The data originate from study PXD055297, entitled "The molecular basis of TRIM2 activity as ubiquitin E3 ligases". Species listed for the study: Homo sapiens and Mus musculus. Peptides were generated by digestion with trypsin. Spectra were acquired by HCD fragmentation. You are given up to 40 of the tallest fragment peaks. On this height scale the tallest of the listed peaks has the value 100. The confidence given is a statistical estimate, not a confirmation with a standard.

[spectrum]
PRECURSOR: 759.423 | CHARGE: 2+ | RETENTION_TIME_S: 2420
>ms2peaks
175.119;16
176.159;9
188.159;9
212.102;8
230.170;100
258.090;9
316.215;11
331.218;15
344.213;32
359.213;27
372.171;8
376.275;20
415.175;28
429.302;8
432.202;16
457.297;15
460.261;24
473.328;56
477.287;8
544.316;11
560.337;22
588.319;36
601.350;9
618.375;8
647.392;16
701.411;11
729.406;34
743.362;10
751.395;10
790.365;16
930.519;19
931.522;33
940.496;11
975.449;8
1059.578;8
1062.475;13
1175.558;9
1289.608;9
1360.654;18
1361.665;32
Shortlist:
1. [TMT6plex]-ETQPWSSPK[TMT6plex]: 99%
Modifications: a TMT 6/10/11-plex tag on the N-terminus and a TMT 6/10/11-plex tag on K9 | Monoisotopic mass: 1516.8291 Da | Share of listed intensity explained: 41% | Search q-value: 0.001 | Measured neutral mass: 1516.831 Da | Order not fixed by the main ion series: P4-W5
Annotated peaks: y1 376.275, y2 473.328, y4 647.392, y6 930.519, b1 359.213, b2 460.261, b3 588.319, a1 331.218, cleaved tag 230.170